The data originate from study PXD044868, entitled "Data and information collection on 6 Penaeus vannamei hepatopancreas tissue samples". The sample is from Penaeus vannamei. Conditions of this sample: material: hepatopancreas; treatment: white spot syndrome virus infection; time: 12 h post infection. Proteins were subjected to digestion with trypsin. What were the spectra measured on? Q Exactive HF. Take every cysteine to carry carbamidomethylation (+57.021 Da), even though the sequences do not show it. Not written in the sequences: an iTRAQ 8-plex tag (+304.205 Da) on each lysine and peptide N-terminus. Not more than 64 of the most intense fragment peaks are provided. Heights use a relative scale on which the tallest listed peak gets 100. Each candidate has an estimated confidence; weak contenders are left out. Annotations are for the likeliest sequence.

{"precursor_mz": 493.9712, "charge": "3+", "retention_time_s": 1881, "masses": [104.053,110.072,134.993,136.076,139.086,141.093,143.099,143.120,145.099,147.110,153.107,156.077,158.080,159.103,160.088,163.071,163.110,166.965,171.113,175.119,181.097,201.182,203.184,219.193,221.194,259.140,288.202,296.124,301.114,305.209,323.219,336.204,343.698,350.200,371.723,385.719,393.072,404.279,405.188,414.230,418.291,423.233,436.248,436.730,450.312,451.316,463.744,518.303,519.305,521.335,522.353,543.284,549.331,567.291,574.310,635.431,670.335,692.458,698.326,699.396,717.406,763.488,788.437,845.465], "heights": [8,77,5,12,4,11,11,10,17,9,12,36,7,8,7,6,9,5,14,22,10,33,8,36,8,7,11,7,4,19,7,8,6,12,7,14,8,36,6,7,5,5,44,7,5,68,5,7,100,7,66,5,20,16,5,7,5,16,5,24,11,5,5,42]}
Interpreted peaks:
451.316,y1 +K
522.353,y2 +A
635.431,y3 +L
692.458,y4 +G
763.488,y5 +A
404.279,b1 +V
519.305,b2 +D
717.406,b4 +PT
788.437,b5 +A
845.465,b6 +G
699.396,b4-H2O
305.209,intact tag
Candidate peptides: {"VDPTAGLAK": 0.99}
Error: -0.0 ppm
Explained intensity: 39%
Cleavages seen: 7 of 8
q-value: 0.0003